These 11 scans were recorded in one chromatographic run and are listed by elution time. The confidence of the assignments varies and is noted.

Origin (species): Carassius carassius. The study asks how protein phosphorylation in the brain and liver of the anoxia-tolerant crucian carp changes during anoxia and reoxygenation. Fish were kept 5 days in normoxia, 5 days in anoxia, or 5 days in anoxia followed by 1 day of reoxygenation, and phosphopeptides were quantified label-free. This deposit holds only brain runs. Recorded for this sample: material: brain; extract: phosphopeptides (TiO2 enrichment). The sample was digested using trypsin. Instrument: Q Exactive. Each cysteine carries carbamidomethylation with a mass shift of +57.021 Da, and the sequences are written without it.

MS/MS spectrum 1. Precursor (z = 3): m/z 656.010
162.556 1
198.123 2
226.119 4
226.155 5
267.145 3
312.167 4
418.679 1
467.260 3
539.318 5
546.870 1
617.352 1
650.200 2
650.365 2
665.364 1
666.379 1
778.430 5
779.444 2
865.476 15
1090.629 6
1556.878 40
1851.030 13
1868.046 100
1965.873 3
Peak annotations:
y14: 1556.878
y8: 865.476
y10: 1090.629
y5: 539.318
b3-H3PO4: 312.167
int PQIQ: 467.260
b6-H3PO4: 650.365
b12-H3PO4++: 665.364
Rank 1: NS[Phospho]KPQIQPKPQTPPPTK
Est. probability: 0.90
Calculated monoisotopic mass: 1965.0085 Da | Protein: Synapsin-1 (LOC113054931, A0A6P6KYS6) | Precursor neutral mass: 1965.008 Da | Order not shown by the fragments: N1-K3, P4-Q7, P8-K9, P10-T12, P13-K17

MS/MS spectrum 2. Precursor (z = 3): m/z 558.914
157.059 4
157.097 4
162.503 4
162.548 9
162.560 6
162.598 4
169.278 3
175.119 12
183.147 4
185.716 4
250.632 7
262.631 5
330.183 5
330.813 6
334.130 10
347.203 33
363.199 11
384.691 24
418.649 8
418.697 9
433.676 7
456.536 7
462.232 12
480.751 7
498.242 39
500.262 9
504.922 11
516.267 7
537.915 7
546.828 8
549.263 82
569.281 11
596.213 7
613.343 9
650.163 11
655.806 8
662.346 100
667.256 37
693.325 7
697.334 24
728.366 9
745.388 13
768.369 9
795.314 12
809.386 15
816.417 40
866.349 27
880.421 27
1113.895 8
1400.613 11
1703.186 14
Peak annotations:
y6: 662.346
y5: 549.263
y8-CH4SO: 816.417
b5-H3PO4: 498.242
b6: 667.256
y3: 347.203
y8: 880.421
b8: 866.349
b8-H3PO4++: 384.691
b7-H3PO4: 697.334
y7: 809.386
y7-CH4SO: 745.388
b7: 795.314
y4: 462.232
y1: 175.119
b6-H3PO4: 569.281
b6++: 334.130
b8-H3PO4: 768.369
b8++: 433.676
b5: 596.213
Rank 1: RTGS[Phospho]NAQAM[Oxidation]LSDTAR
Est. probability: 0.65
Other possibilities: RT[Phospho]GSNAQAM[Oxidation]LSDTAR 0.35
Protein: FXYD domain-containing ion transport regulator (LOC113059254, A0A6P6LIY0) | Precursor neutral mass: 1673.720 Da

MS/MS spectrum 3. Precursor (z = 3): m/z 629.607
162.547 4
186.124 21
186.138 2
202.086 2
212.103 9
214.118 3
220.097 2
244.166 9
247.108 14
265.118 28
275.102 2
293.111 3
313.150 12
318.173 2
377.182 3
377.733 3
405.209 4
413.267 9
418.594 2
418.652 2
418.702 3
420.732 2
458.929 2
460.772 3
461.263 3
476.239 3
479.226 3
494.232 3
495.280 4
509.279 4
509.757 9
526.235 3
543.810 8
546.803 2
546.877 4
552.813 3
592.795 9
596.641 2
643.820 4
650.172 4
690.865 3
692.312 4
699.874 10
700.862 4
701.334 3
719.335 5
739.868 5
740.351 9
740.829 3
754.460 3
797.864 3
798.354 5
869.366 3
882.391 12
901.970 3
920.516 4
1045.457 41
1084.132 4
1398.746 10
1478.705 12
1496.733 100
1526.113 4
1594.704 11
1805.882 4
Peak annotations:
y13-H3PO4: 1496.733
a2: 265.118
int PNT: 313.150
y13: 1594.704
y8++: 509.757
y10-H3PO4++: 592.795
y2: 244.166
int PN: 212.103
y11++: 692.312
y6: 754.460
y13++: 797.864
y8-H3PO4++: 460.772
b2: 293.111
y6++: 377.733
b2-H2O: 275.102
Rank 1: EYPNTPS[Phospho]PS[Phospho]PERKPK
Est. probability: 0.50
Other possibilities: EYPNT[Phospho]PSPS[Phospho]PERKPK 0.35
Precursor neutral mass: 1885.799 Da

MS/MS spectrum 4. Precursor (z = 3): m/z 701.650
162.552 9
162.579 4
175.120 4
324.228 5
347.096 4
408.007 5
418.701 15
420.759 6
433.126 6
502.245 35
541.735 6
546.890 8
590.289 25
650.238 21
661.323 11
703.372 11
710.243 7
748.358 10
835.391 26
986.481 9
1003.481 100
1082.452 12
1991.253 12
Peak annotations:
y11: 1003.481
y11++: 502.245
y9: 835.391
y6: 590.289
b10-H2O: 1082.452
y7: 661.323
y8: 748.358
b10-H2O++: 541.735
y1: 175.120
Rank 1: RTSS[Phospho]ESITSAPASSASGSPSR
Est. probability: 0.25
Other possibilities: RTS[Phospho]SESITSAPASSASGSPSR 0.25; RTSSES[Phospho]ITSAPASSASGSPSR 0.15; RT[Phospho]SSESITSAPASSASGSPSR 0.10; other 0.25
Precursor neutral mass: 2101.928 Da

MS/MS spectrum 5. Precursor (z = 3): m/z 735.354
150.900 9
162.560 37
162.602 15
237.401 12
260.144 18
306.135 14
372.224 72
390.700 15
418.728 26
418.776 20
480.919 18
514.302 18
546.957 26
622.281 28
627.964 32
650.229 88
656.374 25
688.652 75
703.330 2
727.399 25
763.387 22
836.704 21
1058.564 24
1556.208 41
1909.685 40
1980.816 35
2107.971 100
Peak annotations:
y4: 372.224
y9: 727.399
y8: 656.374
b2: 260.144
y6: 514.302
Rank 1: MKSQPSHQLSVS[Phospho]SAAAAAPAGK
Est. probability: 0.25
Other possibilities: MKSQPSHQLS[Phospho]VSSAAAAAPAGK 0.15; MKSQPSHQLSVSS[Phospho]AAAAAPAGK 0.10; MKS[Phospho]QPSHQLSVSSAAAAAPAGK 0.05; other 0.45
Precursor neutral mass: 2203.040 Da

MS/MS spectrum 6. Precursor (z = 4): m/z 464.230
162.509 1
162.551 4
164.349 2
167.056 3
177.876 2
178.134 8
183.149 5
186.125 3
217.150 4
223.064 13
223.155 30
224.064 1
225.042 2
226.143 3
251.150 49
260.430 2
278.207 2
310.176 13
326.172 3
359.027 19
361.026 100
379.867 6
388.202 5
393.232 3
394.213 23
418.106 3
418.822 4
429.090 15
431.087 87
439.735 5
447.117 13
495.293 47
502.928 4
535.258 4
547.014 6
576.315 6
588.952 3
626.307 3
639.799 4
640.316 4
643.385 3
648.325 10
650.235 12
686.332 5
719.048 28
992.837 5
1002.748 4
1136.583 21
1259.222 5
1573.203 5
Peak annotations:
b2: 251.150
y4: 495.293
a2: 223.155
y2: 310.176
y11-H3PO4++: 648.325
b5: 576.315
p-H3PO4++++: 439.735
y13+++: 535.258
y10++: 639.799
int PID: 326.172
Rank 1: HLPIDLRTS[Phospho]MDGKYK
Est. probability: 0.60
Other possibilities: HLPIDLRT[Phospho]SMDGKYK 0.30
Precursor neutral mass: 1852.891 Da

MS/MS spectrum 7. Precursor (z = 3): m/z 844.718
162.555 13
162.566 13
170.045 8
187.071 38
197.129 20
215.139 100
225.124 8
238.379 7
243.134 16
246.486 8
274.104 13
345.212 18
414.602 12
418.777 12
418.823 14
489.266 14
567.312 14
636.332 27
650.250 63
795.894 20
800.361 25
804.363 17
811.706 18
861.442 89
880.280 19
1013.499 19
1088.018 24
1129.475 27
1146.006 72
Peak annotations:
a2: 215.139
y8: 861.442
int GE: 187.071
y6: 636.332
y10: 1129.475
y3: 345.212
b2: 243.134
y5: 489.266
int GES: 274.104
b2-H2O: 225.124
Rank 1: EIGESETEGKTEITS[Phospho]PQFGSPTK
Est. probability: 0.75
Other possibilities: EIGESETEGKTEIT[Phospho]SPQFGSPTK 0.10; other 0.15
Protein: Protein AHNAK2 (LOC113057207, A0A6P6L6M2) | Precursor neutral mass: 2531.132 Da

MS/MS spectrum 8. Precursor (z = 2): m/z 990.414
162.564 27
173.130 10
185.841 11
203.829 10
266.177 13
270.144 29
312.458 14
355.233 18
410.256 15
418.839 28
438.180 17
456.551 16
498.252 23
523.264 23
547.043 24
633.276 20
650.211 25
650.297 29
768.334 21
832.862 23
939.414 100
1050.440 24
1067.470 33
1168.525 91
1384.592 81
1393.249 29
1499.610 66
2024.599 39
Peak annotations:
y8: 939.414
y10: 1168.525
y12: 1384.592
y13: 1499.610
y9: 1067.470
b3-H3PO4: 270.144
y9-NH3: 1050.440
b5-H3PO4: 498.252
y4: 523.264
Rank 1: S[Phospho]LSIDSETQATDEGYQR
Est. probability: 0.60
Other possibilities: SLS[Phospho]IDSETQATDEGYQR 0.25
Precursor neutral mass: 1978.813 Da

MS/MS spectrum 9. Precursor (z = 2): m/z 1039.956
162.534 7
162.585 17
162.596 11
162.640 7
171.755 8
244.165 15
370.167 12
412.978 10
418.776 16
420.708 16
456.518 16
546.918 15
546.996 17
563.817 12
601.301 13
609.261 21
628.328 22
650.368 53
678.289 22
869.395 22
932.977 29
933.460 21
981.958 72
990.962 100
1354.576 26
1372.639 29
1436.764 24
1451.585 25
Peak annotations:
p-H3PO4++: 990.962
y12: 1451.585
b16-H3PO4++: 869.395
b6: 628.328
y6-H3PO4: 678.289
y5: 609.261
y2: 244.165
Rank 1: LGLETNPFTDSKS[Phospho]PTS[Phospho]PK
Est. probability: 0.45
Other possibilities: LGLETNPFTDSKS[Phospho]PT[Phospho]SPK 0.05; other 0.50
Precursor neutral mass: 2077.897 Da

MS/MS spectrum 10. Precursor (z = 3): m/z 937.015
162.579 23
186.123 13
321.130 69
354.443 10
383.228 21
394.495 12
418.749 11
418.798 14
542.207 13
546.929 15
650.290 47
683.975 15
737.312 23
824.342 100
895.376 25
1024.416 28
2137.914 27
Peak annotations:
y7: 824.342
y9: 1024.416
y8: 895.376
y6: 737.312
b4-H3PO4: 383.228
Rank 1: S[Phospho]LSITQDQEYES[Phospho]DEEASDDLSCK
Est. probability: 0.20
Other possibilities: SLS[Phospho]ITQDQEYES[Phospho]DEEASDDLSCK 0.10; S[Phospho]LSIT[Phospho]QDQEYESDEEASDDLSCK 0.05; S[Phospho]LSITQDQEY[Phospho]ESDEEASDDLSCK 0.05; other 0.60
Precursor neutral mass: 2808.023 Da

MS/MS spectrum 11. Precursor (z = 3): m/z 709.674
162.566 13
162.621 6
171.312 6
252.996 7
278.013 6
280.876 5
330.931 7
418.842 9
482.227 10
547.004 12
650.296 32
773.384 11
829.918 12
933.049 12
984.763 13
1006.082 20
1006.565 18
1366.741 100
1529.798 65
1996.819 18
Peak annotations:
y11: 1366.741
y12: 1529.798
y13++: 829.918
Rank 1: S[Phospho]TSLEYPFVLPQPCRPR
Est. probability: 0.30
Other possibilities: STS[Phospho]LEYPFVLPQPCRPR 0.15; ST[Phospho]SLEYPFVLPQPCRPR 0.10; other 0.45
Precursor neutral mass: 2126.000 Da